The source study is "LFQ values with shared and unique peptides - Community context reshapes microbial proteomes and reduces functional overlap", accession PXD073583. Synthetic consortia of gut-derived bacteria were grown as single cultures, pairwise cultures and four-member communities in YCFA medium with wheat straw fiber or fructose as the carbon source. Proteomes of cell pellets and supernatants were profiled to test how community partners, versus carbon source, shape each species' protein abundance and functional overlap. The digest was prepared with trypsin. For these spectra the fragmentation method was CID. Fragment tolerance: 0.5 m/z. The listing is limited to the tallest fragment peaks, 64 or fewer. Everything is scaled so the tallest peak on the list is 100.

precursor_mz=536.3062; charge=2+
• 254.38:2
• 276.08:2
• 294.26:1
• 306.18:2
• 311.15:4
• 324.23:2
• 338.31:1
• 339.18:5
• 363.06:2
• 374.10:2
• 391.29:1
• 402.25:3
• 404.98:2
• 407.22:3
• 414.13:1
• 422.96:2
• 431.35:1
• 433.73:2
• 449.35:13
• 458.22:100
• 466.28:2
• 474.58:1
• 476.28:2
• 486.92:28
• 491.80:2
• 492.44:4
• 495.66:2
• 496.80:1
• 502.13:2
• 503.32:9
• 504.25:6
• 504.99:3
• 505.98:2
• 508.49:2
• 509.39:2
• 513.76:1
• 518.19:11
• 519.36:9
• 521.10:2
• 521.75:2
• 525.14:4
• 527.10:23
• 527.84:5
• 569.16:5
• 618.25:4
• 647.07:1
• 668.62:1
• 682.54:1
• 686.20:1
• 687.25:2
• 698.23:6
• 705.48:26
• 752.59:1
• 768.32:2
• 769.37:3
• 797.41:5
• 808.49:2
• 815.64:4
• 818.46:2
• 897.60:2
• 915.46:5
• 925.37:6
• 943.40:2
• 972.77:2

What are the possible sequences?
VGPISDEVKK - firm

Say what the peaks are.
y3: 374.10
y4: 503.32
y5: 618.25
y6: 705.48
y8: 915.46
y8++: 458.22
y9++: 486.92
b6: 569.16
b7: 698.23
b8: 797.41
b9: 925.37
y8-H2O++: 449.35
a4: 339.18
a8: 769.37
parent-H2O++: 527.10

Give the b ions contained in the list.
b6, b7, b8 and b9.

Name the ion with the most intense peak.
Ion: y8++. m/z: 458.22. Corresponds to the last 8 residues (PISDEVKK), charge 2+.

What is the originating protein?
Xaa-Pro aminopeptidase (SAMN02745229_03737, A0A1M6EIM7, Butyrivibrio fibrisolvens), residues 433 to 442.